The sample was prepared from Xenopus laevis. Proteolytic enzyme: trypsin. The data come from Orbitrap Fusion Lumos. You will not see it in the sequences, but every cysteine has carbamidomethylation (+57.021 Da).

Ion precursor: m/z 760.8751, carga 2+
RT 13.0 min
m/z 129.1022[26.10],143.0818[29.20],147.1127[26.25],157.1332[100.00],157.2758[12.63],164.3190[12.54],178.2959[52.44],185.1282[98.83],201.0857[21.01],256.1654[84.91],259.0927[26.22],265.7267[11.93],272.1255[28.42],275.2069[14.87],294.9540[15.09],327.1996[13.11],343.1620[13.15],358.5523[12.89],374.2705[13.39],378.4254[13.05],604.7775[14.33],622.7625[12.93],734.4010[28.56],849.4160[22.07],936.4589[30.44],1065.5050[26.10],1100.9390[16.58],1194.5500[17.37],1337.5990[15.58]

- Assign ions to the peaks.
  147.11 y1 +K, 275.21 y2 +K, 374.27 y3 +V, 734.40 y7, 849.42 y8 +N(+0.98), 936.46 y9 +S, 1065.51 y10 +E, 1194.55 y11 +E, 185.13 b2 +AI, 256.17 b3 +A, 327.20 b4 +A, 129.10 y1-H2O, 157.13 a2, 143.08 internal-AA, 201.09 internal-AE, 259.09 internal-EE, 272.13 internal-AAE

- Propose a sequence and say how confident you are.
  AIAAEESN(+0.98)GTSDVKK
Confidence: almost certain
Close rivals: nothing close

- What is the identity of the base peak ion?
  The peak at m/z 157.1332 belongs to a2, i.e. the first 2 residues (AI), charge 1+, minus CO.

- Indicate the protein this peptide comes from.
  Regulator of chromosome condensation isoform X1 (rcc1.S, A0A8J0UI60), residues 26 to 40; number of other genes with the same peptide: 1.